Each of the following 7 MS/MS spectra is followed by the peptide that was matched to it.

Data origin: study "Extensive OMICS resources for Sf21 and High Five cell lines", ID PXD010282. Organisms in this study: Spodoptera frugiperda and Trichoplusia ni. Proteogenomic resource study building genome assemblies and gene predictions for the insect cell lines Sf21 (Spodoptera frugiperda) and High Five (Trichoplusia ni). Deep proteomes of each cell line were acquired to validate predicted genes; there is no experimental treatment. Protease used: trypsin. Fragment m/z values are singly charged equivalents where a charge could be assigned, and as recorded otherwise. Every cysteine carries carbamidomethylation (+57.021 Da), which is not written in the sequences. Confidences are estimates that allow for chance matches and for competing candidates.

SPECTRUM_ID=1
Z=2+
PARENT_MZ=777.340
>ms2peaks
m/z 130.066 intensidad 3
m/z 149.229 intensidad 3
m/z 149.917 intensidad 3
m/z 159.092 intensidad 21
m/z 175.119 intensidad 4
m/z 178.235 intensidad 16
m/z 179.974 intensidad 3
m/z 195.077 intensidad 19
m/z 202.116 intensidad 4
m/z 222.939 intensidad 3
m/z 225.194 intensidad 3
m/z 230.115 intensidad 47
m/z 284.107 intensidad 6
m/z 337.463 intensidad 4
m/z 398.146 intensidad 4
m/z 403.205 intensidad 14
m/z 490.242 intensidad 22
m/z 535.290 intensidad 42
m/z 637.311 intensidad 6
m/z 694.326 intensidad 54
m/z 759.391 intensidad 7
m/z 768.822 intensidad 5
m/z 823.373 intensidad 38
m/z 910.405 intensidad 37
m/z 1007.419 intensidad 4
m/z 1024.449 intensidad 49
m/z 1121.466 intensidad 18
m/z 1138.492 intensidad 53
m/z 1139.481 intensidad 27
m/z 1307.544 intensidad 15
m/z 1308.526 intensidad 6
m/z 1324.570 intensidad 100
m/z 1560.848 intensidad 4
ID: TQWNNSEGFSGGNR (0.99)
Calculated monoisotopic mass: 1552.6655 Da | Precursor neutral mass: 1552.665 Da
Fragment assignments:
- y(12)+, 1324.570
- y(7)+, 694.326
- y(11)+, 1138.492
- y(10)+, 1024.449
- b(2)+, 230.115
- y(8)+, 823.373
- y(9)+, 910.405
- y(5)+, 490.242
- Imm-W, 159.092
- y(11)-NH3+, 1121.466
- y(12)-NH3+, 1307.544
- y(4)+, 403.205
- y(6)+, 637.311
- precursor-NH3++, 768.822
- y(10)-NH3+, 1007.419
- a(2)+, 202.116
- y(1)+, 175.119

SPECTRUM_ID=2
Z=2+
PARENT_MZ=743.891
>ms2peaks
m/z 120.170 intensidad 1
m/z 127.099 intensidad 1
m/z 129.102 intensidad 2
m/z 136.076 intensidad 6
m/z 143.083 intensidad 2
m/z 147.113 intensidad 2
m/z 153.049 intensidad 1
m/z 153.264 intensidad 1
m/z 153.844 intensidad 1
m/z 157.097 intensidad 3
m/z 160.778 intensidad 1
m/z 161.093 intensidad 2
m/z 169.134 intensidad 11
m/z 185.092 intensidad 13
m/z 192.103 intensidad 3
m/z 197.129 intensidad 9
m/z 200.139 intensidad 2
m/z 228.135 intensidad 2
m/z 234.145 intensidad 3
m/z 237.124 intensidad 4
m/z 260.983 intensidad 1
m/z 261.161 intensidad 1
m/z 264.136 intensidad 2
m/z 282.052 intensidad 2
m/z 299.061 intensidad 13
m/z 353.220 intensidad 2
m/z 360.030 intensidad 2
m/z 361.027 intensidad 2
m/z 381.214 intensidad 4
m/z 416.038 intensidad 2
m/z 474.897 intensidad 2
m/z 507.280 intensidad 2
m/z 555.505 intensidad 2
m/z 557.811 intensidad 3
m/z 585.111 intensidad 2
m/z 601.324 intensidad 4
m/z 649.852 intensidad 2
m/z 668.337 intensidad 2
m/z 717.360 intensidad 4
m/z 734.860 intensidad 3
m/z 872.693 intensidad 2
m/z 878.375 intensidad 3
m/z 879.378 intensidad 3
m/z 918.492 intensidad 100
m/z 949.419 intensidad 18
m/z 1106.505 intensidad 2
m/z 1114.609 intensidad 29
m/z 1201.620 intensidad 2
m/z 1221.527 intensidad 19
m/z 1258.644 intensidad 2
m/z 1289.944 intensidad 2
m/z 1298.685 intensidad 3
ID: STPSPVPSNISSVSK (0.99)
Calculated monoisotopic mass: 1485.7675 Da | Precursor neutral mass: 1485.767 Da
Fragment assignments:
- y(9)+, 918.492
- y(11)+, 1114.609
- int PS, 185.092
- int PV-CO, 169.134
- int PV, 197.129
- int PSPV, 381.214
- y(12)++, 601.324
- y(11)++, 557.811
- y(2)+, 234.145
- y(13)+, 1298.685
- int PS-CO, 157.097
- int NI-CO, 200.139
- y(5)+, 507.280
- a(2)+, 161.093
- y(13)++, 649.852
- y(1)-H2O+, 129.102
- y(1)+, 147.113
- int NI, 228.135

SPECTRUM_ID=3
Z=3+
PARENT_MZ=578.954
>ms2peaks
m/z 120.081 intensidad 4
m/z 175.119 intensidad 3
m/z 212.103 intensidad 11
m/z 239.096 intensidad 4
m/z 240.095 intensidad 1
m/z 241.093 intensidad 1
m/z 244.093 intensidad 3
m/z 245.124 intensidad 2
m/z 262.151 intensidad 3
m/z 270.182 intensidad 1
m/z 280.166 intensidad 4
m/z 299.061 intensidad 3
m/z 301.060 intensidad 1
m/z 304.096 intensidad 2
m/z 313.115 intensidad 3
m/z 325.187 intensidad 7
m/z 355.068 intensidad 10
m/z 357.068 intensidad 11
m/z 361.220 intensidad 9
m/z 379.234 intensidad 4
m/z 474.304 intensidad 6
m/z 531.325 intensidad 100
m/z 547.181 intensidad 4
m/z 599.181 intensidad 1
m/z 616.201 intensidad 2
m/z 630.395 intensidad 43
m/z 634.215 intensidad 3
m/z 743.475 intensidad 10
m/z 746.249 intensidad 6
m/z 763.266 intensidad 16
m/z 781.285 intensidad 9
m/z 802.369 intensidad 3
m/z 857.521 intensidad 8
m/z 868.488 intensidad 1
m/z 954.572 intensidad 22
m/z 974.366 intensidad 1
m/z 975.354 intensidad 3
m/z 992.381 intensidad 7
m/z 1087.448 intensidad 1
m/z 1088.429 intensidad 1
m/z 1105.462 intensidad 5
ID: DGMNESFPNLVGLVSR (0.99)
Calculated monoisotopic mass: 1733.8407 Da | Precursor neutral mass: 1733.840 Da
Fragment assignments:
- y(5)+, 531.325
- y(6)+, 630.395
- y(9)+, 954.572
- b(7)-H2O+, 763.266
- int PN, 212.103
- y(7)+, 743.475
- y(3)+, 361.220
- b(7)+, 781.285
- y(8)+, 857.521
- b(9)+, 992.381
- int PNL, 325.187
- y(4)+, 474.304
- b(10)+, 1105.462
- b(5)+, 547.181
- Imm-F, 120.081
- y(2)+, 262.151
- y(1)+, 175.119
- int NE, 244.093
- b(9)-NH3+, 975.354
- b(6)+, 634.215
- y(2)-NH3+, 245.124
- b(3)+, 304.096
- b(6)-H2O+, 616.201
- b(9)-H2O+, 974.366
- int LVG, 270.182
- b(10)-NH3+, 1088.429
- b(10)-H2O+, 1087.448

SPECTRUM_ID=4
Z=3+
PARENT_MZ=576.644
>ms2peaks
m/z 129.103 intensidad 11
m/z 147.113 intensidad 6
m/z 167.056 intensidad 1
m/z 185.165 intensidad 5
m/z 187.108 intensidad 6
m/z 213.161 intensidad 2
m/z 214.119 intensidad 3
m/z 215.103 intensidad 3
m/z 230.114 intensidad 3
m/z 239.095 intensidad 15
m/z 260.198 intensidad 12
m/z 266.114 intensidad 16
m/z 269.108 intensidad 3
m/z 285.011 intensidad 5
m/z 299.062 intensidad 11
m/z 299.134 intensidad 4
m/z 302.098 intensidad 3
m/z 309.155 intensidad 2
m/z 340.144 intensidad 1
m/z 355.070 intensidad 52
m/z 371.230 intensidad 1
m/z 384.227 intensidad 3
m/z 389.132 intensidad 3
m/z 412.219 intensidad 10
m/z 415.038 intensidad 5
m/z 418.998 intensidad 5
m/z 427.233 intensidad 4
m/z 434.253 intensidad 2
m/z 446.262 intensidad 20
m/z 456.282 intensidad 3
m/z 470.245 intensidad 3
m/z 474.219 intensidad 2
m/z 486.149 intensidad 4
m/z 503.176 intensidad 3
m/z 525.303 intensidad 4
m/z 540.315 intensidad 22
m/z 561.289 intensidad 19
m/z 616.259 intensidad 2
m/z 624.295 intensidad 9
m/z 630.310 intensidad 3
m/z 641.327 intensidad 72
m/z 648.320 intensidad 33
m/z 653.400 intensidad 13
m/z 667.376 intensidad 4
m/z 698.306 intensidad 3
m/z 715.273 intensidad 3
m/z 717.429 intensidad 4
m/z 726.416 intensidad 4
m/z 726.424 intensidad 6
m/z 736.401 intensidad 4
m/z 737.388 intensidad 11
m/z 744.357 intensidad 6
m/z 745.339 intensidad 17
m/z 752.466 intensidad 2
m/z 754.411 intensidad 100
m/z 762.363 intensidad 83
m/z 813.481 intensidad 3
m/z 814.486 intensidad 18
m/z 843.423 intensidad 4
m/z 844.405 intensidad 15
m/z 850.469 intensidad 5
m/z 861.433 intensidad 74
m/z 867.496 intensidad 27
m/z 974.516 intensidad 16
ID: KEDRPKIVELDEEK (0.85)
Calculated monoisotopic mass: 1726.9101 Da | Precursor neutral mass: 1726.910 Da
Fragment assignments:
- b(6)+, 754.411
- y(6)+, 762.363
- y(7)+, 861.433
- b(7)+, 867.496
- y(6)-NH3+, 745.339
- y(8)+, 974.516
- y(7)-NH3+, 844.405
- b(6)-NH3+, 737.388
- y(1)-H2O+, 129.103
- y(1)+, 147.113
- a(6)+, 726.424
- int IV-CO, 185.165
- b(7)-NH3+, 850.469
- b(6)-H2O+, 736.401
- y(7)-H2O+, 843.423
- b(7)++, 434.253
- int IV, 213.161

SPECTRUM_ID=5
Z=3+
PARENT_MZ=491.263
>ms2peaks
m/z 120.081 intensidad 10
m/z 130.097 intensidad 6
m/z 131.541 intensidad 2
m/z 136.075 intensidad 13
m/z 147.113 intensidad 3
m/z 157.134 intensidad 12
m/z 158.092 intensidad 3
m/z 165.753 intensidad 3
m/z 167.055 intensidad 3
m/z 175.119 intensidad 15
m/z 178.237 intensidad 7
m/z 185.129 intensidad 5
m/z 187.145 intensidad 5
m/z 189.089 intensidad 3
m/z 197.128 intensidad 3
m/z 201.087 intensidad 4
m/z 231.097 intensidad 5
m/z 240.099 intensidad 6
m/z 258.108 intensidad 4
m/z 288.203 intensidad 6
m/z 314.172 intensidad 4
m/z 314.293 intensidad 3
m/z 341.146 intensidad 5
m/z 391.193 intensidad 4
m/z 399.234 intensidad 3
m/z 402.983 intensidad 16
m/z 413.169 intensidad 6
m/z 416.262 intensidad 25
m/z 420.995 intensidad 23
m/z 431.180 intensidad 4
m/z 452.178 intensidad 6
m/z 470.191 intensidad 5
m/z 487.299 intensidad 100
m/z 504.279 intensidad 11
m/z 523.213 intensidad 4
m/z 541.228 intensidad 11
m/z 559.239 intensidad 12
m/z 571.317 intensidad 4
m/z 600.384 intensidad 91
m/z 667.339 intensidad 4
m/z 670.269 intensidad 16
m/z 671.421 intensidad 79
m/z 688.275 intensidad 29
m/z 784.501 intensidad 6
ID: EQTEAEIALAQLR (0.99)
Calculated monoisotopic mass: 1470.7678 Da | Precursor neutral mass: 1470.767 Da
Fragment assignments:
- y(4)+, 487.299
- y(5)+, 600.384
- y(6)+, 671.421
- b(6)+, 688.275
- y(3)+, 416.262
- b(6)-H2O+, 670.269
- y(1)+, 175.119
- int IA-CO, 157.134
- b(5)+, 559.239
- b(5)-H2O+, 541.228
- b(2)-H2O+, 240.099
- y(7)+, 784.501
- y(2)+, 288.203
- int TE, 231.097
- int IA, 185.129
- b(4)-H2O+, 470.191
- b(3)-H2O+, 341.146
- int AEI, 314.172
- int EA, 201.087
- b(2)+, 258.108
- int TEAE, 431.180
- y(1)-NH3+, 158.092
- y(3)-NH3+, 399.234

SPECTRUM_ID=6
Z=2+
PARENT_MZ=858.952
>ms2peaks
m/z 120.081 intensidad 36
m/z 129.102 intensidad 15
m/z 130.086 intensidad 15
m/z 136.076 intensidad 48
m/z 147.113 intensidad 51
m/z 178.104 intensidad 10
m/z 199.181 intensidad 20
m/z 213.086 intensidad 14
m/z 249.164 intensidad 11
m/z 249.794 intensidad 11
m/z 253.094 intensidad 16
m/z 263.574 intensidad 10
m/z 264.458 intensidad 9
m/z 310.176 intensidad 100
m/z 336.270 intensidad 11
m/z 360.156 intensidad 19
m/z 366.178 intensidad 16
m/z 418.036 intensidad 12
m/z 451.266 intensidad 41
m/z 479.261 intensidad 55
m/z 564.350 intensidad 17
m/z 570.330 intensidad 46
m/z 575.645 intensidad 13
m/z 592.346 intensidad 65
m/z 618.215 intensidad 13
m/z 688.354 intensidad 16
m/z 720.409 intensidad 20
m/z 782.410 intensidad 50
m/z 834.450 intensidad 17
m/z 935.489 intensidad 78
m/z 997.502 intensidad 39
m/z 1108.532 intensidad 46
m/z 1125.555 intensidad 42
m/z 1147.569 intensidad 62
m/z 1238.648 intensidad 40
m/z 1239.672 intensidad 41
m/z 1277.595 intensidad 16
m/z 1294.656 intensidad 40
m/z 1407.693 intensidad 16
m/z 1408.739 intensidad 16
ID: LLDHLQNTPDFLYK (0.99)
Calculated monoisotopic mass: 1715.8883 Da | Precursor neutral mass: 1715.889 Da
Fragment assignments:
- y(2)+, 310.176
- b(8)+, 935.489
- b(5)+, 592.346
- b(10)+, 1147.569
- b(4)+, 479.261
- y(1)+, 147.113
- y(6)+, 782.410
- Imm-Y, 136.076
- y(4)+, 570.330
- y(9)-NH3+, 1108.532
- y(9)+, 1125.555
- a(4)+, 451.266
- b(11)+, 1294.656
- y(10)+, 1238.648
- y(8)+, 997.502
- Imm-F, 120.081
- b(6)+, 720.409
- a(2)+, 199.181
- int PDF, 360.156
- a(5)+, 564.350
- b(7)+, 834.450
- int DH, 253.094
- int LDH, 366.178
- y(11)++, 688.354
- y(1)-H2O+, 129.102
- y(1)-NH3+, 130.086
- int PD, 213.086

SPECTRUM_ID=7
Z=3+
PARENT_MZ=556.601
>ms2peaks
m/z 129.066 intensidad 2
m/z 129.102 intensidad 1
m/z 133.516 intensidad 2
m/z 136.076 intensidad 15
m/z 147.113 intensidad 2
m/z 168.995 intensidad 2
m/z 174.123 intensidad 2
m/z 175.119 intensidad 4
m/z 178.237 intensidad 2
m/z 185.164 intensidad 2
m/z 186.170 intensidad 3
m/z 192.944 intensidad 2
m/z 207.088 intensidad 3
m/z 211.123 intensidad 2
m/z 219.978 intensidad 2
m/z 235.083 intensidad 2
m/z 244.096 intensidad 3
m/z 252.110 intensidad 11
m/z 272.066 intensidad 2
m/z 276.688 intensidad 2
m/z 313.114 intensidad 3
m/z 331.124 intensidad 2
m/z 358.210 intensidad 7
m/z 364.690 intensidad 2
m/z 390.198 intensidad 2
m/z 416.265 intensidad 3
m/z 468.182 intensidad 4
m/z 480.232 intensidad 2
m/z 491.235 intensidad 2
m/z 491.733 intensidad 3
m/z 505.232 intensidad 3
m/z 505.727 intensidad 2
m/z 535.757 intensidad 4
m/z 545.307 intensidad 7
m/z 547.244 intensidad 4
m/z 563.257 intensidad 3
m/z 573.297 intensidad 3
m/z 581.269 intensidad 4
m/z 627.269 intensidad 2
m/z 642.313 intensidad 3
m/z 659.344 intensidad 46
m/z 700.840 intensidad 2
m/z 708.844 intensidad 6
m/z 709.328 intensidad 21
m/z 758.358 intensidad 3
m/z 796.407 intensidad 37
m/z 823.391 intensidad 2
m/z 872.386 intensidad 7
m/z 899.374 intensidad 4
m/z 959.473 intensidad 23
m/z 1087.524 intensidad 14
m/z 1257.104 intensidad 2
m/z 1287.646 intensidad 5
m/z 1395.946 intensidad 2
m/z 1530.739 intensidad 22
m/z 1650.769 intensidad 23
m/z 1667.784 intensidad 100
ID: HNESIQYHNEIQR (0.99)
Calculated monoisotopic mass: 1666.7812 Da | Precursor neutral mass: 1666.781 Da
Fragment assignments:
- precursor+, 1667.784
- y(5)+, 659.344
- y(6)+, 796.407
- y(7)+, 959.473
- y(12)+, 1530.739
- b(6)+, 709.328
- Imm-Y, 136.076
- y(8)+, 1087.524
- b(2)+, 252.110
- b(7)+, 872.386
- y(4)+, 545.307
- y(11)++, 708.844
- y(10)+, 1287.646
- b(5)+, 581.269
- y(8)-NH3++, 535.757
- b(4)+, 468.182
- y(1)+, 175.119
- b(5)-H2O+, 563.257
- y(3)+, 416.265
- int NES-H2O, 313.114
- y(5)-NH3+, 642.313
- b(8)++, 505.232
- int NE, 244.096
- b(2)-NH3+, 235.083
- y(7)++, 480.232
- int NES, 331.124
- y(6)-NH3++, 390.198